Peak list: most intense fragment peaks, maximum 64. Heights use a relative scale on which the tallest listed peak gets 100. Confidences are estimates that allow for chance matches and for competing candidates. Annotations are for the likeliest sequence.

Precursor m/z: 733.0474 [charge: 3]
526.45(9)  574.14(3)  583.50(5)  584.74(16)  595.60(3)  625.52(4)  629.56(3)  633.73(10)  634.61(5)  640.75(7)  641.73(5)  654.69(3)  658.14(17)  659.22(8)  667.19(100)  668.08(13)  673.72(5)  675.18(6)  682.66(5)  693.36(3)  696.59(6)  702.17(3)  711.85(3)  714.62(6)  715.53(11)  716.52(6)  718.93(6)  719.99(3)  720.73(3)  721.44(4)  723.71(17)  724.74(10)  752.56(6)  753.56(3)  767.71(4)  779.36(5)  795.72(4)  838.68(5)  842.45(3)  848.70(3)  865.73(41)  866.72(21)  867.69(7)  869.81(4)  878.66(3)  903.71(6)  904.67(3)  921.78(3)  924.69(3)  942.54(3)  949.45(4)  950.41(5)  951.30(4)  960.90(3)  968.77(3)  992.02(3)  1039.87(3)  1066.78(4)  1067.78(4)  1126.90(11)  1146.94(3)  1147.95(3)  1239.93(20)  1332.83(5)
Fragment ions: no ion series assigned
Candidate: no peptide assigned
Precursor neutral mass: 2196.120 Da

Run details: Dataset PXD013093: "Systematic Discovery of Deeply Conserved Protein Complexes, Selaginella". Species sampled: Selaginella moellendorffii. Conditions of this sample: run type: fraction series; material: green tissue; extract: native protein extract, size exclusion chromatography; fraction: SEC fraction 06. Proteins were subjected to digestion with trypsin. Analysis was carried out on Orbitrap Fusion Lumos. MS2 resolution: low (0.5 m/z tolerance).